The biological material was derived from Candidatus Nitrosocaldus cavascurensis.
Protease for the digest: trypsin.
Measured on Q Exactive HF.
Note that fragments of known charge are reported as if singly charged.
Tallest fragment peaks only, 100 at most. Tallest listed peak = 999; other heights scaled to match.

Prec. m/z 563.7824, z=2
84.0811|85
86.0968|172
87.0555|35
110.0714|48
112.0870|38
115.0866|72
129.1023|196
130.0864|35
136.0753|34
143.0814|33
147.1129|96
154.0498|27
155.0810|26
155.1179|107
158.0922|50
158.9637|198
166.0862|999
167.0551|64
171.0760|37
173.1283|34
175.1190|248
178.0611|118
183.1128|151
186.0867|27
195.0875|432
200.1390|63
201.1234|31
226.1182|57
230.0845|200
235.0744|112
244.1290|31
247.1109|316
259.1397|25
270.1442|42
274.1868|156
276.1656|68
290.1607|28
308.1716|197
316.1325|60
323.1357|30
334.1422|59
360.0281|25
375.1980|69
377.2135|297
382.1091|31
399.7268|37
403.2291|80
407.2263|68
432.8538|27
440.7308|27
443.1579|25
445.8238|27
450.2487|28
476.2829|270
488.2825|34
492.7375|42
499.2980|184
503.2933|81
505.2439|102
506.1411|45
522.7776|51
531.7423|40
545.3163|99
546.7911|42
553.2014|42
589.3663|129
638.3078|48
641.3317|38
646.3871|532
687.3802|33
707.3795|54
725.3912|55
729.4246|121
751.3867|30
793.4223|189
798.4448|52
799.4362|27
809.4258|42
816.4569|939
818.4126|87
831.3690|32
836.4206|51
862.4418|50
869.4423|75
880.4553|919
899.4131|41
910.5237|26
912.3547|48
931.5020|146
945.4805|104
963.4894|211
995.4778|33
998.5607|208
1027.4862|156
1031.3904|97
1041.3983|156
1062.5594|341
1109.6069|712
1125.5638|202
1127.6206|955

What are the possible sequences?
VM(+15.99)SM(+15.99)GLVTTR (99%)

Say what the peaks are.
175.1190,y1 +R
276.1656,y2 +T
377.2135,y3 +T
476.2829,y4 +V
589.3663,y5 +L
646.3871,y6 +G
793.4223,y7 +M(+15.99)
880.4553,y8 +S
440.7308,y8++
1027.4862,y9 +M(+15.99)
247.1109,b2 +VM(+15.99)
334.1422,b3 +S
158.0922,y1-NH3
259.1397,y2-NH3
729.4246,y7-CH4SO
816.4569,y8-CH4SO
862.4418,y8-H2O
963.4894,y9-CH4SO
505.2439,y9-H2O++
183.1128,b2-CH4SO
270.1442,b3-CH4SO
316.1325,b3-H2O
382.1091,int. M(+15.99)SM(+15.99)
86.0968,Imm-L/I
112.0870,Imm-R-NH3

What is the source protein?
Iron-sulfur cluster carrier protein (mrp, A0A2K5AR03), residues 167 to 176.

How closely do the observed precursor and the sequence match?
The deviation from the calculated m/z of 563.7834 is -1.7 ppm.

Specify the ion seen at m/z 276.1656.
For m/z 276.1656, the assignment is y2: the last 2 residues (TR), charge 1+.

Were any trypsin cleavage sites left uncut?
The peptide contains none.